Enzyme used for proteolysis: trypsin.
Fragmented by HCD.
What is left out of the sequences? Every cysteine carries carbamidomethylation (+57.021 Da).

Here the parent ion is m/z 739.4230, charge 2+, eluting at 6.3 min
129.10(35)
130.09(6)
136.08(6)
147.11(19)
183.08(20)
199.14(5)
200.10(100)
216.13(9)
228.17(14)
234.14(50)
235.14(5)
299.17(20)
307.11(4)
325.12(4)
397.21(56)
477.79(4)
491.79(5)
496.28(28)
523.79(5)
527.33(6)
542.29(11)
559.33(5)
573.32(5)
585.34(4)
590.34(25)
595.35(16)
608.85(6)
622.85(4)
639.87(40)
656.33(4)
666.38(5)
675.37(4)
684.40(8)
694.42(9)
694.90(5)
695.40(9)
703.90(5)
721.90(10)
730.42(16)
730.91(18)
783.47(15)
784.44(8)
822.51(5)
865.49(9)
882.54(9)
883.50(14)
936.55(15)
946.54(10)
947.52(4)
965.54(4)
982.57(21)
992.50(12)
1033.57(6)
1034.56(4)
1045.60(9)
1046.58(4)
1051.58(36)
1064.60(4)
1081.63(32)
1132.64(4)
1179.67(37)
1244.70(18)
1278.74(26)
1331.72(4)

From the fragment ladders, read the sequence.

From precursor m/z 739.4230 and charge 2+, the neutral mass comes to 1476.831 Da.

We read the y series from the C-terminus, starting from water plus a proton (19.018):
y1 147.11: +128.09 = K
y2 234.14: +87.03 = S
y3 397.21: +163.07 = Y
y4 496.28: +99.07 = V
y5 595.35: +99.07 = V
y6 694.42: +99.07 = V
y7 822.51: +128.09 = K
y8 936.55: +114.04 = N
y9 1051.58: +115.03 = D
y10 1179.67: +128.09 = K
y11 1278.74: +99.07 = V
Gap from the last y ion to MH+: 199.10 = maybe A + Q; order not shown

Reading from the N-terminal end, the b series starts at a proton (1.007):
b2 200.10: +199.09 = maybe A + Q; order not shown
b3 299.17: +99.07 = V
b5 542.29: +243.12 = maybe D + K, or G + W, or R + S; order not shown
b6 656.33: +114.04 = N
b7 784.44: +128.11 = K
b8 883.50: +99.06 = V
b9 982.57: +99.07 = V
b10 1081.63: +99.06 = V
b11 1244.70: +163.07 = Y
b12 1331.72: +87.02 = S
Between the last b ion and the whole peptide (MH+ - H2O): 128.11 = K

The steps fix {199.09}VKDNKVVVYSK, where a mass stands for residues that they leave open.

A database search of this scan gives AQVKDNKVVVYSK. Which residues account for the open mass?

AQ weighs 199.096, for the gap of 199.09.
Its calculated mass is 1476.830 Da, and the precursor gives 1476.831.

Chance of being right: 99%
Fragment ions: 147.11 [y1], 234.14 [y2], 397.21 [y3], 496.28 [y4], 595.35 [y5], 694.42 [y6], 822.51 [y7], 936.55 [y8], 1051.58 [y9], 1179.67 [y10], 590.34 [y10²⁺], 1278.74 [y11], 639.87 [y11²⁺], 703.90 [y12²⁺], 200.10 [b2], 299.17 [b3], 542.29 [b5], 656.33 [b6], 784.44 [b7], 883.50 [b8], 982.57 [b9], 491.79 [b9²⁺], 1081.63 [b10], 1244.70 [b11], 622.85 [b11²⁺], 1331.72 [b12], 129.10 [y1-H2O], 130.09 [y1-NH3], 216.13 [y2-H2O], 1033.57 [y9-H2O], 1034.56 [y9-NH3], 694.90 [y12-H2O²⁺], 695.40 [y12-NH3²⁺], 183.08 [b2-NH3], 865.49 [b8-H2O], 965.54 [b9-NH3], 1064.60 [b10-NH3], 730.42 [parent-H2O²⁺], 730.91 [parent-NH3²⁺], 199.14 [internal-VV], 228.17 [internal-VK], 136.08 [immonium Y]